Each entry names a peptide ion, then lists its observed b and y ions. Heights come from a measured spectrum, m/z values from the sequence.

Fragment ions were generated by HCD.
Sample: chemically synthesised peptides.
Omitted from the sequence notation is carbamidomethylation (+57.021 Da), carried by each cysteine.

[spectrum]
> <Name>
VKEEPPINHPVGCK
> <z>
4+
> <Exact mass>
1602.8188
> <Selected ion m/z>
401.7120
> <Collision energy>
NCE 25
147.113 <79> "y1"
228.171 <45> "b2"
243.632 <20> "b4²⁺"
280.647 <105> "y5²⁺"
292.158 <101> "b5²⁺"
307.143 <20> "y2"
340.684 <45> "b6²⁺"
341.180 <97> "y9³⁺"
349.176 <38> "y6²⁺"
357.213 <31> "b3"
364.165 <63> "y3"
373.531 <108> "y10³⁺"
406.198 <209> "y7²⁺"
462.740 <294> "y8²⁺"
463.233 <157> "y4"
486.256 <201> "b4"
502.257 <102> "y13³⁺"
511.266 <1000> "y9²⁺"
559.792 <113> "y10²⁺"
560.286 <309> "y5"
583.309 <106> "b5"
697.345 <61> "y6"
811.388 <78> "y7"

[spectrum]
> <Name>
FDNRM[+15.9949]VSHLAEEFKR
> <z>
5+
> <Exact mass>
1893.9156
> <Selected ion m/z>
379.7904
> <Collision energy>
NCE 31
175.119 <1000> "y1"
225.645 <789> "y3²⁺"
263.103 <53> "b2"
290.166 <47> "y4²⁺"
303.214 <705> "y2"
343.854 <228> "y8³⁺"
354.687 <97> "y5²⁺"
372.865 <66> "y9³⁺"
390.206 <381> "y6²⁺"
446.748 <370> "y7²⁺"
450.282 <397> "y3"
502.224 <55> "b8²⁺"
515.277 <299> "y8²⁺"
558.793 <133> "y9²⁺"
579.325 <341> "y4"
708.367 <327> "y5"
779.405 <489> "y6"
892.489 <186> "y7"

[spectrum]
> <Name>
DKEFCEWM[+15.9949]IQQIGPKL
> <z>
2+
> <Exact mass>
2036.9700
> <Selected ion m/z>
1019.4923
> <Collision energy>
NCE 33
244.129 <438> "b2"
260.197 <305> "y2"
357.250 <449> "y3"
373.172 <652> "b3"
414.271 <1000> "y4"
520.240 <150> "b4"
527.355 <380> "y5"
655.414 <180> "y6"
680.271 <62> "b5"
783.472 <177> "y7"
809.313 <84> "b6"
896.556 <145> "y8"
995.393 <67> "b7"

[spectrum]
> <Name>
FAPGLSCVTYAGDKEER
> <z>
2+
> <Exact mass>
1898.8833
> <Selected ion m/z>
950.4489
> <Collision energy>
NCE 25
175.119 <10> "y1"
219.113 <9> "b2"
304.162 <18> "y2"
316.166 <2> "b3"
373.187 <6> "b4"
433.204 <6> "y3"
486.271 <24> "b5"
561.299 <26> "y4"
573.303 <9> "b6"
664.301 <2> "y11²⁺"
676.326 <3> "y5"
707.817 <13> "y12²⁺"
733.334 <30> "b7"
733.348 <30> "y6"
734.350 <6> "b14²⁺"
764.359 <9> "y13²⁺"
792.870 <5> "y14²⁺"
804.385 <25> "y7"
832.402 <37> "b8"
841.396 <1000> "y15²⁺"
876.915 <36> "y16²⁺"
933.450 <10> "b9"
967.448 <22> "y8"
1068.496 <46> "y9"
1096.513 <8> "b10"
1167.550 <23> "b11"
1167.564 <23> "y10"
1327.595 <27> "y11"
1339.599 <5> "b13"
1414.627 <45> "y12"
1467.694 <1> "b14"
1527.711 <2> "y13"
1584.732 <6> "y14"
1596.736 <9> "b15"
1681.785 <12> "y15"
1725.779 <3> "b16"

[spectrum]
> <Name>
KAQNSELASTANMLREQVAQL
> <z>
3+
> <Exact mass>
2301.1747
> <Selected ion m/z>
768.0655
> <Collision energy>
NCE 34
132.102 <728> "y1"
200.139 <247> "b2"
260.160 <446> "y2"
328.198 <126> "b3"
331.198 <146> "y3"
421.722 <120> "b8²⁺"
658.315 <498> "b6"
673.822 <135> "b13²⁺"
771.400 <528> "b7"
808.415 <289> "b15²⁺"
842.437 <441> "b8"
872.936 <213> "b16²⁺"
936.965 <1000> "b17²⁺"
986.499 <456> "b18²⁺"
1022.018 <631> "b19²⁺"
1086.047 <163> "b20²⁺"
1087.547 <292> "y20²⁺"

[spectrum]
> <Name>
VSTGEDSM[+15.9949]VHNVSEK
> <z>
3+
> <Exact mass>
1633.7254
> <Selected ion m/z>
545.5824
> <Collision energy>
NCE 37
147.113 <1000> "y1"
187.108 <463> "b2"
276.155 <173> "y2"
363.187 <630> "y3"
462.256 <245> "y4"
480.234 <129> "y8²⁺"
523.750 <216> "y9²⁺"
576.299 <630> "y5"
581.264 <268> "y10²⁺"
645.785 <141> "y11²⁺"
674.296 <432> "y12²⁺"
713.358 <704> "y6"
724.820 <197> "y13²⁺"
812.426 <410> "y7"

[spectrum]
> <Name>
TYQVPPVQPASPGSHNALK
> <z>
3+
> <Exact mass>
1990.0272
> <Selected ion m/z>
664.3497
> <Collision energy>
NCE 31
147.113 <49> "y1"
260.197 <21> "y2"
265.118 <130> "b2"
331.234 <14> "y3"
393.177 <294> "b3"
412.225 <50> "y8²⁺"
445.277 <29> "y4"
455.741 <13> "y9²⁺"
492.245 <62> "b4"
539.786 <34> "y11²⁺"
582.336 <12> "y5"
589.298 <25> "b5"
669.368 <22> "y6"
686.351 <30> "b6"
701.875 <31> "y14²⁺"
750.402 <1000> "y15²⁺"
785.419 <16> "b7"
799.936 <23> "y16²⁺"
823.442 <117> "y8"
910.474 <78> "y9"
913.478 <18> "b8"
981.511 <12> "y10"
1078.564 <213> "y11"
1206.623 <20> "y12"
1305.691 <12> "y13"
1402.744 <31> "y14"

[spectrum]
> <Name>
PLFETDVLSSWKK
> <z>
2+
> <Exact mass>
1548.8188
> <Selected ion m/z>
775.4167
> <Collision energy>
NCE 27
147.113 <185> "y1"
211.144 <799> "b2"
358.213 <366> "b3"
487.255 <352> "b4"
548.319 <114> "y4"
635.351 <335> "y5"
670.348 <698> "y11²⁺"
703.330 <228> "b6"
726.890 <354> "y12²⁺"
748.435 <266> "y6"
802.398 <137> "b7"
847.504 <158> "y7"
915.482 <97> "b8"
962.531 <259> "y8"
1063.578 <502> "y9"
1192.621 <434> "y10"
1339.689 <1000> "y11"
1452.773 <173> "y12"

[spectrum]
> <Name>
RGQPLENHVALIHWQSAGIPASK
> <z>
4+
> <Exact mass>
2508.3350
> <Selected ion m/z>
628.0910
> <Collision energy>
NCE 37
147.113 <420> "y1"
234.145 <418> "y2"
305.182 <116> "y3"
342.188 <312> "b3"
402.235 <1000> "y4"
466.738 <549> "b8²⁺"
516.273 <334> "b9²⁺"
551.791 <660> "b10²⁺"
572.340 <82> "y6"
591.307 <84> "y11²⁺"
593.985 <159> "b15³⁺"
608.333 <435> "b11²⁺"
622.996 <96> "b16³⁺"
664.875 <233> "b12²⁺"
665.682 <115> "b18³⁺"
681.368 <209> "b6"
730.409 <208> "y8"
733.405 <178> "b13²⁺"
795.411 <585> "b7"
826.444 <91> "b14²⁺"
858.468 <86> "y9"
998.019 <130> "b18²⁺"

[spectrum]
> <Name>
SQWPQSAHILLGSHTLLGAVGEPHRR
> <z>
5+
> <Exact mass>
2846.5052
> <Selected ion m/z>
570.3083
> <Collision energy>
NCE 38
175.119 <504> "y1"
216.098 <1000> "b2"
283.169 <394> "y4²⁺"
461.254 <38> "y8²⁺"
481.604 <99> "y13³⁺"
489.765 <343> "y9²⁺"
529.622 <56> "y15³⁺"
546.307 <408> "y10²⁺"
565.332 <199> "y4"
567.317 <99> "y16³⁺"
602.849 <532> "y11²⁺"
605.011 <74> "y17³⁺"
653.373 <814> "y12²⁺"
688.392 <52> "y19³⁺"
721.902 <197> "y13²⁺"
765.418 <120> "y14²⁺"
793.929 <430> "y15²⁺"
822.418 <52> "b15²⁺"
850.464 <401> "y7"
850.471 <401> "y16²⁺"
907.013 <483> "y17²⁺"
963.555 <115> "y18²⁺"

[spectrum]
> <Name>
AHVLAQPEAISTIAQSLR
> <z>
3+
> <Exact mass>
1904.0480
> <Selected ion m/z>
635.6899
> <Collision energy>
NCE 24
175.119 <102> "y1"
209.103 <87> "b2"
288.203 <89> "y2"
308.172 <105> "b3"
310.679 <53> "b6²⁺"
344.211 <40> "y6²⁺"
359.206 <62> "b7²⁺"
375.235 <172> "y3"
421.256 <90> "b4"
423.727 <389> "b8²⁺"
438.251 <55> "y8²⁺"
459.246 <740> "b9²⁺"
492.293 <140> "b5"
494.793 <70> "y9²⁺"
503.294 <404> "y4"
515.788 <337> "b10²⁺"
559.304 <149> "b11²⁺"
574.331 <959> "y5"
609.828 <25> "b12²⁺"
620.352 <980> "b6"
643.359 <247> "y12²⁺"
687.415 <467> "y6"
701.888 <43> "b14²⁺"
707.388 <111> "y13²⁺"
788.462 <416> "y7"
809.433 <31> "b16²⁺"
846.447 <186> "b8"
875.495 <1000> "y8"
917.484 <674> "b9"
988.579 <217> "y9"
1030.568 <137> "b10"
1059.616 <172> "y10"
1117.600 <34> "b11"
1188.658 <28> "y11"
1218.648 <35> "b12"
1285.711 <35> "y12"